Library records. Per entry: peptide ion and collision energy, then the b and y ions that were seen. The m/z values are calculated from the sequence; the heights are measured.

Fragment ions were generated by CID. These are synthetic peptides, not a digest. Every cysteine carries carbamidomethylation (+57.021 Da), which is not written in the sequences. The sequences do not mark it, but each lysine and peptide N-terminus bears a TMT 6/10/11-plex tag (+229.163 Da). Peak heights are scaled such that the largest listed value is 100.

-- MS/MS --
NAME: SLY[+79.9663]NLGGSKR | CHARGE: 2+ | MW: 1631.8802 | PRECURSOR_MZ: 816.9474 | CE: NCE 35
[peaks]
Mz 317.202, int 13, ann b1
Mz 430.286, int 10, ann b2
Mz 480.793, int 1, ann y7^2
Mz 532.377, int 18, ann y2
Mz 602.308, int 9, ann y8^2
Mz 619.409, int 13, ann y3
Mz 658.850, int 12, ann y9^2
Mz 673.316, int 21, ann b3
Mz 676.430, int 24, ann y4
Mz 729.892, int 49, ann b9^2
Mz 733.452, int 48, ann y5
Mz 787.359, int 100, ann b4
Mz 846.536, int 27, ann y6
Mz 900.443, int 29, ann b5
Mz 957.464, int 17, ann b6
Mz 960.579, int 20, ann y7
Mz 1014.486, int 14, ann b7
Mz 1101.518, int 4, ann b8
Mz 1203.608, int 12, ann y8
Mz 1316.693, int 11, ann y9
Mz 1458.776, int 25, ann b9

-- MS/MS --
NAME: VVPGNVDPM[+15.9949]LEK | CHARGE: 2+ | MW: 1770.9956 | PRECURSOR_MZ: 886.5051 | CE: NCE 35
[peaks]
Mz 329.239, int 22, ann b1
Mz 376.276, int 9, ann y1
Mz 428.307, int 60, ann b2
Mz 505.318, int 3, ann y2
Mz 582.381, int 5, ann b4
Mz 618.402, int 3, ann y3
Mz 672.855, int 11, ann y10^2
Mz 696.424, int 4, ann b5
Mz 722.389, int 11, ann y11^2
Mz 795.493, int 7, ann b6
Mz 862.491, int 88, ann y5
Mz 910.520, int 100, ann b7
Mz 977.518, int 7, ann y6
Mz 1076.586, int 2, ann y7
Mz 1154.608, int 1, ann b9
Mz 1190.629, int 1, ann y8
Mz 1247.650, int 2, ann y9
Mz 1267.692, int 1, ann b10
Mz 1344.703, int 53, ann y10
Mz 1396.734, int 5, ann b11
Mz 1443.771, int 7, ann y11

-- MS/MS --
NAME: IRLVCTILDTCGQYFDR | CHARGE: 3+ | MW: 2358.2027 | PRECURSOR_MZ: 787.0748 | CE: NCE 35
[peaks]
Mz 290.146, int 2, ann y2
Mz 343.254, int 4, ann b1
Mz 356.258, int 3, ann b4^2
Mz 436.273, int 4, ann b5^2
Mz 437.214, int 7, ann y3
Mz 473.198, int 16, ann y7^2
Mz 486.797, int 28, ann b6^2
Mz 499.355, int 3, ann b2
Mz 523.722, int 14, ann y8^2
Mz 543.339, int 36, ann b7^2
Mz 581.235, int 1, ann y9^2
Mz 600.278, int 58, ann y4
Mz 612.439, int 3, ann b3
Mz 637.777, int 1, ann y10^2
Mz 657.394, int 100, ann b9^2
Mz 694.319, int 6, ann y11^2
Mz 707.918, int 13, ann b10^2
Mz 711.508, int 4, ann b4
Mz 728.336, int 5, ann y5
Mz 744.843, int 3, ann y12^2
Mz 816.444, int 6, ann b12^2
Mz 824.858, int 4, ann y13^2
Mz 871.539, int 2, ann b5
Mz 880.473, int 21, ann b13^2
Mz 945.388, int 18, ann y7
Mz 962.005, int 16, ann b14^2
Mz 972.586, int 9, ann b6
Mz 1008.985, int 2, ann y16^2
Mz 1035.539, int 2, ann b15^2
Mz 1046.436, int 58, ann y8
Mz 1085.670, int 18, ann b7
Mz 1093.053, int 27, ann b16^2
Mz 1161.463, int 30, ann y9
Mz 1198.754, int 6, ann b8
Mz 1274.547, int 17, ann y10
Mz 1313.781, int 5, ann b9
Mz 1387.631, int 2, ann y11
Mz 1414.829, int 2, ann b10

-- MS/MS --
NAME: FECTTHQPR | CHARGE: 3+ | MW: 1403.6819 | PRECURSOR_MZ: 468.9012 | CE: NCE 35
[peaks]
Mz 175.119, int 10, ann y1
Mz 269.148, int 43, ann y4^2
Mz 272.172, int 47, ann y2
Mz 319.672, int 14, ann y5^2
Mz 370.196, int 5, ann y6^2
Mz 377.239, int 8, ann b1
Mz 400.230, int 61, ann y3
Mz 450.211, int 28, ann y7^2
Mz 503.237, int 22, ann b6^2
Mz 506.281, int 37, ann b2
Mz 514.733, int 3, ann y8^2
Mz 537.289, int 100, ann y4
Mz 567.266, int 48, ann b7^2
Mz 615.792, int 2, ann b8^2
Mz 638.337, int 35, ann y5
Mz 666.312, int 18, ann b3
Mz 739.385, int 10, ann y6
Mz 767.360, int 17, ann b4
Mz 868.407, int 22, ann b5
Mz 1005.466, int 2, ann b6